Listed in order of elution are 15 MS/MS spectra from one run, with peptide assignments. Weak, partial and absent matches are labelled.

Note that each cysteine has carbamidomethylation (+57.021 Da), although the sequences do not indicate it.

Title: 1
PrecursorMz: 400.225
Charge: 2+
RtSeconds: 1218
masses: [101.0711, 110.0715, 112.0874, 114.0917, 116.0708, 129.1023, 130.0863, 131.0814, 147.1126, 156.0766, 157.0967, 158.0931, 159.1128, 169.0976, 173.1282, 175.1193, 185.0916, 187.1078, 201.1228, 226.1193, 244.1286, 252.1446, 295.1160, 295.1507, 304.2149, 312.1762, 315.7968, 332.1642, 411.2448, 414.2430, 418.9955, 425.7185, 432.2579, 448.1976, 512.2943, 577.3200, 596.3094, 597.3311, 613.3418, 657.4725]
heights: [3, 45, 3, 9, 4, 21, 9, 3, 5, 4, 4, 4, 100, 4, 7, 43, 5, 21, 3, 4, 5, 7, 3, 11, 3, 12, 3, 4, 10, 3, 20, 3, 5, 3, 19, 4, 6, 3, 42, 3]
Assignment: SVTTVHR (highly likely)
Fragment annotation:
y1 +R	175.1193
y2 +H	312.1762
y3 +V	411.2448
y4 +T	512.2943
y5 +T	613.3418
b2 +SV	187.1078
y1-NH3	158.0931
y2-NH3	295.1507
y5-NH3	596.3094
b2-H2O	169.0976
a2	159.1128
internal VT-CO	173.1282
internal VT	201.1228
imm. H	110.0715
imm. R-NH3	112.0874

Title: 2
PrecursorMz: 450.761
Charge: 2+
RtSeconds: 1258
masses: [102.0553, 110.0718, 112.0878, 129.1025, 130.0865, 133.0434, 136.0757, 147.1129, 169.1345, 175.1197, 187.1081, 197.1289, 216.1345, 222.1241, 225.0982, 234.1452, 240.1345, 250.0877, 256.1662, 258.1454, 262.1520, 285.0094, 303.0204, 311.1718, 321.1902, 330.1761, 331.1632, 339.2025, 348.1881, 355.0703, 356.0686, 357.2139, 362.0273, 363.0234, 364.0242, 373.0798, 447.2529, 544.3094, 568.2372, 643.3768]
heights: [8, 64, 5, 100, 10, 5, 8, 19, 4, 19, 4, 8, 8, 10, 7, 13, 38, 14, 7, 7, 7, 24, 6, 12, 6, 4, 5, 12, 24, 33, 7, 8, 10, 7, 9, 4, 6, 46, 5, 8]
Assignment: EKVPVNSK (highly likely)
Fragment annotation:
y1 +K	147.1129
y2 +S	234.1452
y3 +N	348.1881
y4 +V	447.2529
y5 +P	544.3094
y6 +V	643.3768
b2 +EK	258.1454
b3 +V	357.2139
y1-H2O	129.1025
y1-NH3	130.0865
y2-H2O	216.1345
y3-H2O	330.1761
y3-NH3	331.1632
b2-H2O	240.1345
b3-H2O	339.2025
a1	102.0553
internal PVN	311.1718

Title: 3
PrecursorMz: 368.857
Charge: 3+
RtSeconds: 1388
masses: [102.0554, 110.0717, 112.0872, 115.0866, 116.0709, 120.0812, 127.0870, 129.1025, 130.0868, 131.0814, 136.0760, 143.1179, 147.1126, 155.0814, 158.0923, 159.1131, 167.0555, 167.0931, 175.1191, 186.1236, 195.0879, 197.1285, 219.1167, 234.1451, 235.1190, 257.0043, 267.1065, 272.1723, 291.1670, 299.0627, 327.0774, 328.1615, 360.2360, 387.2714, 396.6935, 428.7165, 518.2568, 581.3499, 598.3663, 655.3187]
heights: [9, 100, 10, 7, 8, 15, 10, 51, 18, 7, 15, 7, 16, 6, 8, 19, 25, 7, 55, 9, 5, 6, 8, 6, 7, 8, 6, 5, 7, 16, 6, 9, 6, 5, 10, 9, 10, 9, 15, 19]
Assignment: VNVHHEVDR (more likely than not)
Fragment annotation:
y1 +R	175.1191
y4 +EVD	518.2568
y5 +H	655.3187
y5++	328.1615
y6++ +H	396.6935
y1-NH3	158.0923
a2	186.1236
imm. E	102.0554
imm. H	110.0717
imm. R-NH3	112.0872

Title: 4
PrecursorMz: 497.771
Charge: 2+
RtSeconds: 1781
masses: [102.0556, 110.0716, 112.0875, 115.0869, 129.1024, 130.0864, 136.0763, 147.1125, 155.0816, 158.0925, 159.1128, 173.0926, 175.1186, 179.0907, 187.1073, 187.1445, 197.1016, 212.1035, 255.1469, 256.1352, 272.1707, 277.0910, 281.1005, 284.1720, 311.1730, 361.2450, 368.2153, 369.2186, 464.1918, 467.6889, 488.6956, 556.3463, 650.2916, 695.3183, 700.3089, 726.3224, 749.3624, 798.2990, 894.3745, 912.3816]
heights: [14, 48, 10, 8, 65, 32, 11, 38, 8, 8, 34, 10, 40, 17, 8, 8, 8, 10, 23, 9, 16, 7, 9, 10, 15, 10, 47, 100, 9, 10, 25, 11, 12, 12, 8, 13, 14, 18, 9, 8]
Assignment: SVDHPNVVK (more likely than not)
Fragment annotation:
y1 +K	147.1125
y5	556.3463
b2 +SV	187.1073
b6	650.2916
b7 +V	749.3624
y1-H2O	129.1024
y1-NH3	130.0864
a2	159.1128
internal PNV	311.1730
internal DHPN	464.1918
imm. H	110.0716

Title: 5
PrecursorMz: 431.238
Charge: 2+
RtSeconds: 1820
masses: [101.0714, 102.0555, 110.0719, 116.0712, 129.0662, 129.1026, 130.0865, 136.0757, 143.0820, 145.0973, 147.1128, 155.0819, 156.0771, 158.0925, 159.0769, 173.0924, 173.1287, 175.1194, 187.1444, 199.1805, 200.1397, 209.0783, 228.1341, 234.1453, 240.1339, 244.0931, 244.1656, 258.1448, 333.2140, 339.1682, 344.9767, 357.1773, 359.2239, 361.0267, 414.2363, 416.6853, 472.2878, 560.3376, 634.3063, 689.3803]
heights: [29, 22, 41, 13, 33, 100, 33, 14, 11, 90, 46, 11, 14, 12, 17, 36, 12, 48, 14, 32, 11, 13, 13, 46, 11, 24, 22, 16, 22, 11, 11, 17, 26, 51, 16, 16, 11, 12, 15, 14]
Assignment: TAENIVSK (highly likely)
Fragment annotation:
y1 +K	147.1128
y2 +S	234.1453
y3 +V	333.2140
y5 +NI	560.3376
y6 +E	689.3803
b2 +TA	173.0924
y1-H2O	129.1026
y1-NH3	130.0865
b2-H2O	155.0819
a2	145.0973
internal ENI-H2O	339.1682
internal ENI	357.1773
internal NIVS	414.2363
imm. E	102.0555

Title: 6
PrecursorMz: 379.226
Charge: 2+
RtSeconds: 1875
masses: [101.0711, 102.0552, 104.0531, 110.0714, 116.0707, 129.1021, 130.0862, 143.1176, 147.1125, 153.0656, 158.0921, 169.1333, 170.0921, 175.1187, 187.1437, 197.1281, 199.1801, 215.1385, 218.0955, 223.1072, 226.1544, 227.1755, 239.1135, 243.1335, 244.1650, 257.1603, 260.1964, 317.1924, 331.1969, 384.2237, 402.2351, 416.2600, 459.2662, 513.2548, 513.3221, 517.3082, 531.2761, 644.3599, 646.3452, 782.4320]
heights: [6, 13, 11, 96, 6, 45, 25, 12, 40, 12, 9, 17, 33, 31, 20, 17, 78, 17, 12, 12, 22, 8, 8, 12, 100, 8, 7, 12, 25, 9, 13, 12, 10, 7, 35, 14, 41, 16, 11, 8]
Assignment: LIEASPK (almost certain)
Fragment annotation:
y1 +K	147.1125
y2 +P	244.1650
y3 +S	331.1969
y4 +A	402.2351
y5 +E	531.2761
y6 +I	644.3599
b2 +LI	227.1755
y1-H2O	129.1021
y1-NH3	130.0862
y2-H2O	226.1544
y4-H2O	384.2237
a2	199.1801
imm. E	102.0552

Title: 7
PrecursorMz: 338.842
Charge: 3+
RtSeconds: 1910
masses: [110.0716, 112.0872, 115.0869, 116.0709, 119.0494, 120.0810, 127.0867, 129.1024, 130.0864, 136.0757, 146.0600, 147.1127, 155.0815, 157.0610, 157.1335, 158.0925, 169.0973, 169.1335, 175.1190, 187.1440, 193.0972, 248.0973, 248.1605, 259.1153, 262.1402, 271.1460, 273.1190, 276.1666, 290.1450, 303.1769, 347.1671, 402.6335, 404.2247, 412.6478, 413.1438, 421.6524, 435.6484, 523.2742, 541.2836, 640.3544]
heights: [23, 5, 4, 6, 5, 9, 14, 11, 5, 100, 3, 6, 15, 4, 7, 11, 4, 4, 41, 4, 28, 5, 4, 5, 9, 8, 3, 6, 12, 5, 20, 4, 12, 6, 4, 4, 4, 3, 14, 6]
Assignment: GYGPVHTGAR (highly likely)
Fragment annotation:
y1 +R	175.1190
y3 +GA	303.1769
y4 +T	404.2247
y5 +H	541.2836
y5++	271.1460
y6 +V	640.3544
y1-NH3	158.0925
y5-H2O	523.2742
y5-H2O++	262.1402
a2	193.0972
internal GP-CO	127.0867
internal GP	155.0815
imm. H	110.0716
imm. R-NH3	112.0872
imm. Y	136.0757

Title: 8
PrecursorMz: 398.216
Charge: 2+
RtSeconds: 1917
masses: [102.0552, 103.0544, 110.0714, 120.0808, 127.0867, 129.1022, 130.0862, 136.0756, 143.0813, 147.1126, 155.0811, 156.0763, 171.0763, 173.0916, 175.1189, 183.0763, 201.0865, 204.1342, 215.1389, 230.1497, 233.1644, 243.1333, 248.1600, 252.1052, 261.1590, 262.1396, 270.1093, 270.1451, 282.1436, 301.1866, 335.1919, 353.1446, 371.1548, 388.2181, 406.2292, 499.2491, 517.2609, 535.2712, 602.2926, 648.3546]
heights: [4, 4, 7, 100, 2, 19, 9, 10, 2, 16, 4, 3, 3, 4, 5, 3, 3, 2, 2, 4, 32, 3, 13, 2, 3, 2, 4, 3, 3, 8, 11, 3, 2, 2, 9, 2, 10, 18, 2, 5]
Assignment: FIEASTK (highly likely)
Fragment annotation:
y1 +K	147.1126
y2 +T	248.1600
y3 +S	335.1919
y4 +A	406.2292
y5 +E	535.2712
y6 +I	648.3546
b2 +FI	261.1590
y1-H2O	129.1022
y1-NH3	130.0862
y2-H2O	230.1497
y4-H2O	388.2181
y5-H2O	517.2609
a2	233.1644
internal EA-CO	173.0916
internal EA-H2O	183.0763
internal EA	201.0865
internal IE-CO	215.1389
internal IE	243.1333
imm. E	102.0552
imm. F	120.0808

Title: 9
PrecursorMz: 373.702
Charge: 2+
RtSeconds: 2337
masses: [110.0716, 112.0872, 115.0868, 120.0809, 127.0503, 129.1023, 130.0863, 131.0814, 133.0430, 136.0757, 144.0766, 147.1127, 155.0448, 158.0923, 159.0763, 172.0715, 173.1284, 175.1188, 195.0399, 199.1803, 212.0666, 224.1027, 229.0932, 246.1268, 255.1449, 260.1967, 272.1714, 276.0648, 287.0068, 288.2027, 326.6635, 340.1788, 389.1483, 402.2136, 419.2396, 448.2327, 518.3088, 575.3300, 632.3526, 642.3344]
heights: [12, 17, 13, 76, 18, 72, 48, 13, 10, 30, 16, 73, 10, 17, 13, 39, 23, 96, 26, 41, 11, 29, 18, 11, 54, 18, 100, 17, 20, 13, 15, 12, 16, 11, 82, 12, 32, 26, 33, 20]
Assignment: NGGVFPR (highly likely)
Fragment annotation:
y1 +R	175.1188
y2 +P	272.1714
y3 +F	419.2396
y4 +V	518.3088
y5 +G	575.3300
y6 +G	632.3526
b2 +NG	172.0715
b3 +G	229.0932
y1-NH3	158.0923
y2-NH3	255.1449
y3-NH3	402.2136
b2-NH3	155.0448
b3-NH3	212.0666
a2	144.0766
imm. R-NH3	112.0872
imm. F	120.0809

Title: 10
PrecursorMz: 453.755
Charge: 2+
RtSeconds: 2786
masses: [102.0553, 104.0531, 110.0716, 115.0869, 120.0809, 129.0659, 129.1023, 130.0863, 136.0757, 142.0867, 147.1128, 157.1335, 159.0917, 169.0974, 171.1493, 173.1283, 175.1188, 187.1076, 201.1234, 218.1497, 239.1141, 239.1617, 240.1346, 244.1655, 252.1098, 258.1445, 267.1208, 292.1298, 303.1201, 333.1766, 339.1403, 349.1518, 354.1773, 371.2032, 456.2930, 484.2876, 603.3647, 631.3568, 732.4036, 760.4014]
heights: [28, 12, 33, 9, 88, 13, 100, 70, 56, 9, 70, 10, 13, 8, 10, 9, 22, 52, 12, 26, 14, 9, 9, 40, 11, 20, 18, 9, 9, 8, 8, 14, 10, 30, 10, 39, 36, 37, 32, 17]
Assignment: none found

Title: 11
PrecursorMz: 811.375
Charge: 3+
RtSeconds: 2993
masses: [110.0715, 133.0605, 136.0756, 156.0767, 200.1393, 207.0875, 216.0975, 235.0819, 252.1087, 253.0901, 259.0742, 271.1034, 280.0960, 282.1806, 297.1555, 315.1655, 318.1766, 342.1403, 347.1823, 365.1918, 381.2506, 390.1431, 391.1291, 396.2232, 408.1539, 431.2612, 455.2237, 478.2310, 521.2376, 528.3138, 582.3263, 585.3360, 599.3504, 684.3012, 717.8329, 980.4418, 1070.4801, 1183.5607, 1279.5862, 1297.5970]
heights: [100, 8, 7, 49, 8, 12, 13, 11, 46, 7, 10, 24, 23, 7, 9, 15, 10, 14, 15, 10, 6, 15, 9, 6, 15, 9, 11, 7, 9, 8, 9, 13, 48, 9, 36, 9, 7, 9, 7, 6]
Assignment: no peptide assigned

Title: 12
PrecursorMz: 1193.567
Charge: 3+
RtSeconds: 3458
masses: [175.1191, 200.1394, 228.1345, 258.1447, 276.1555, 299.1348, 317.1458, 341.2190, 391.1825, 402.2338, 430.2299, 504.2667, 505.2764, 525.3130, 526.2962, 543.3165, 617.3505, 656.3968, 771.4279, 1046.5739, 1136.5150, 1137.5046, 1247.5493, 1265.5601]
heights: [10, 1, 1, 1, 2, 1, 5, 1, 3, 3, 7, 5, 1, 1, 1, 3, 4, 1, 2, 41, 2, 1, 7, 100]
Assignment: unidentified

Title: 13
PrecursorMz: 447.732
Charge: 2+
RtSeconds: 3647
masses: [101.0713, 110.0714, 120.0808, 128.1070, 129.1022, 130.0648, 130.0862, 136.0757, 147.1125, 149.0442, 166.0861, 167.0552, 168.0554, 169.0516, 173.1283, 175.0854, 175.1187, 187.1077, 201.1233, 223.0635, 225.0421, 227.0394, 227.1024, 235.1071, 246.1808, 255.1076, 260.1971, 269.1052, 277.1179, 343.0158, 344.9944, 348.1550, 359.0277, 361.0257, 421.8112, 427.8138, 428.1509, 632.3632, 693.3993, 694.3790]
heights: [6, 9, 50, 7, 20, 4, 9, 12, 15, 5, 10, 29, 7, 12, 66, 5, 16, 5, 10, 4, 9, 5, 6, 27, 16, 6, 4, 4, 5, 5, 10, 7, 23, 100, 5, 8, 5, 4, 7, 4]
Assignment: DFTVADVK (more likely than not)
Fragment annotation:
y1 +K	147.1125
y2 +V	246.1808
y6	632.3632
y1-H2O	129.1022
y1-NH3	130.0862
a2	235.1071
imm. F	120.0808

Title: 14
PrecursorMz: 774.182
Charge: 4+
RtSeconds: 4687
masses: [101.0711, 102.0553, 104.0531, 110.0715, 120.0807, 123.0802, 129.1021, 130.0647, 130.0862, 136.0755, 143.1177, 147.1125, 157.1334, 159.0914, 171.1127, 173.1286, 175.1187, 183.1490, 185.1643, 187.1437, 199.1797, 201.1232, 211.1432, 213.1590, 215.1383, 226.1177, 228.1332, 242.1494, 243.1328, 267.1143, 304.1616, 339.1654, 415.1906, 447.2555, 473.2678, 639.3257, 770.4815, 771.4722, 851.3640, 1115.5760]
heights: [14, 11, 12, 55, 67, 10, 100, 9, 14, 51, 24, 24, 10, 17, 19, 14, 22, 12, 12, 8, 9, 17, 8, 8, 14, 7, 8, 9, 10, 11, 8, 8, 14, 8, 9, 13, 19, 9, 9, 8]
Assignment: none found

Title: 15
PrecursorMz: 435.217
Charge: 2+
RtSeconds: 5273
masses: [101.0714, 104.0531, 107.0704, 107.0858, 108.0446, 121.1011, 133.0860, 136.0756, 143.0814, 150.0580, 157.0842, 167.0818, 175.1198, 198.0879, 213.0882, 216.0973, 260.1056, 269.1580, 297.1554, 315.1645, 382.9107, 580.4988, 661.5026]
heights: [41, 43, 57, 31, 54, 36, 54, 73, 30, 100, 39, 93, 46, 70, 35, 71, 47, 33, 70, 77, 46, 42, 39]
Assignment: no confident match

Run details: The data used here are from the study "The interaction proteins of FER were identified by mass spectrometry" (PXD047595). The biological material was derived from Arabidopsis thaliana. Protease used: trypsin. Instrument and fragmentation method: Q Exactive Plus, HCD.